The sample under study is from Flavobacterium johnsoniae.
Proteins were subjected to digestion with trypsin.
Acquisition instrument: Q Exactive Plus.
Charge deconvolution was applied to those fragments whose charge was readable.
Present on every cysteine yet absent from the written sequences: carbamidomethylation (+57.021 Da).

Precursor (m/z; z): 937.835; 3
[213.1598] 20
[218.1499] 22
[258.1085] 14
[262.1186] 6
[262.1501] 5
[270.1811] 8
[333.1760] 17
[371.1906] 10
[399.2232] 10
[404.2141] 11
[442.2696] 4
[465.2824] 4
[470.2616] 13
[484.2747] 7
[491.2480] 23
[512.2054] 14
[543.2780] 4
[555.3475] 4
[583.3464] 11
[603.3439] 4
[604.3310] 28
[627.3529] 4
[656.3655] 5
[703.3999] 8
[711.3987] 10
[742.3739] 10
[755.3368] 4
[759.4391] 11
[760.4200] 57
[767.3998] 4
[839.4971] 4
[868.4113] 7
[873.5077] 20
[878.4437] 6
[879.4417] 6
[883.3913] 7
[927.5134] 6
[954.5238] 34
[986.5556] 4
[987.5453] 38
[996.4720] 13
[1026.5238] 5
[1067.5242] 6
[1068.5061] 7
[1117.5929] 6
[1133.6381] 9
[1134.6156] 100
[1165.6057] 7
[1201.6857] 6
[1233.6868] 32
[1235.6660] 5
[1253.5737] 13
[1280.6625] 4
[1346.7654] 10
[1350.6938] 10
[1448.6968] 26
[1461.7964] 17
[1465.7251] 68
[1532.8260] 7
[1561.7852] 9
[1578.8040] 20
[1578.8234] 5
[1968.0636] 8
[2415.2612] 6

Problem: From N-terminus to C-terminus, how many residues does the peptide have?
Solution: Residue count: 27.

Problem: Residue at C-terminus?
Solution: Lysine, i.e. K.

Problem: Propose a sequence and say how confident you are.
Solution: LVGEALQKDPNNADLVFNLGVLSAN(deam)AK (prob. 99%)

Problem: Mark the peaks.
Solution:
ion	m/z
b2	213.1598
y2	218.1499
int. GEA	258.1085
int. FN	262.1186
b3	270.1811
y3	333.1760
int. GEAL	371.1906
b4	399.2232
y4	404.2141
b5	470.2616
y5	491.2480
a6	555.3475
b6	583.3464
y6	604.3310
y7	703.3999
b7	711.3987
y8	760.4200
b8	839.4971
y9	873.5077
b9	954.5238
y10	987.5453
y11-NH3	1117.5929
y11	1134.6156
y12	1233.6868
y13	1346.7654
b13	1350.6938
b14-NH3	1448.6968
y14	1461.7964
b14	1465.7251
y15	1532.8260
b15-NH3	1561.7852
b15	1578.8040

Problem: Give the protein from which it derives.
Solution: Tetratricopeptide TPR_2 repeat protein (Fjoh_2585, A5FGQ1), residues 287 to 313.

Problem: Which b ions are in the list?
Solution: b2, b3, b4, b5, b6, b7, b8, b9, b13, b14 and b15.

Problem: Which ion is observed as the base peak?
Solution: mz=1134.6156; ion=y11; description=the last 11 residues (FNLGVLSANAK), charge 1+